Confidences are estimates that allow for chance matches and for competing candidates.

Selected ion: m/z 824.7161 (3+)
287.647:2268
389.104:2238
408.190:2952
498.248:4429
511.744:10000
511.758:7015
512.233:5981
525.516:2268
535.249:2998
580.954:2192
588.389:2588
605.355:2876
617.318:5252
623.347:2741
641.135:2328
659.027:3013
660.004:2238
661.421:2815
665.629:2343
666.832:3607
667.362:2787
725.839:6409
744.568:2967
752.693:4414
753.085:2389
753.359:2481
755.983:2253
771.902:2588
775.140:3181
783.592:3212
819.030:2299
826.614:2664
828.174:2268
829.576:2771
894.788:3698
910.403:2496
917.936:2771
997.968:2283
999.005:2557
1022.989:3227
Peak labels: 511.744 [b10++] | 725.839 [y12++] | 752.693 [y20+++] | 819.030 [p-NH3+++] | 997.968 [b18++]
Interpretation: SEGAQANRHAPLVEFEEEESDK
Confidence in the match: about even, 60%
Other possibilities: other [about even, 40%]
Precursor neutral mass: 2471.126 Da

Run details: Organism: Mus musculus. The sample: material: liver; extract: endogenous peptide extract. These are peptides measured without any protease digest. The spectra were recorded on timsTOF HT.